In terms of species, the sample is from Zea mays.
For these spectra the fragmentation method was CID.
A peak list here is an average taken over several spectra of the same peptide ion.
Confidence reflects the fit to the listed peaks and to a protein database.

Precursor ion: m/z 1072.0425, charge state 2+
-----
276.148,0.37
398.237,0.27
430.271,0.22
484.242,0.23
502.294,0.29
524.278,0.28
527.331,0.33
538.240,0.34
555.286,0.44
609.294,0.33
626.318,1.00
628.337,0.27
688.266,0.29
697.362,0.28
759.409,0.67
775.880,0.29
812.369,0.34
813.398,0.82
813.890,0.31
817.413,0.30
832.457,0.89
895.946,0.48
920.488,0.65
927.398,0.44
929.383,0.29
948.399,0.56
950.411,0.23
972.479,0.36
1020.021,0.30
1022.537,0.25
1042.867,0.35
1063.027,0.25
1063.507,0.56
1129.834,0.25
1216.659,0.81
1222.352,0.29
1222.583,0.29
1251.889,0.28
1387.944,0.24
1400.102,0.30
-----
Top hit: AQQGVAAADDPSLSPSFAAALR
Confidence: 90%
PTMs: none; Formula: C92H147N27O32; Calculated monoisotopic mass: 2142.0705 Da; Bond coverage: 9 of 21
Matched peaks:
430.271: y4
484.242: b5
538.240: b6-NH3
555.286: b6
609.294: b7-NH3
626.318: b7
697.362: b8
812.369: b9
832.457: y8
927.398: b10
972.479: y20++
1063.027: precursor-H2O++
1063.507: precursor-NH3++
1216.659: y12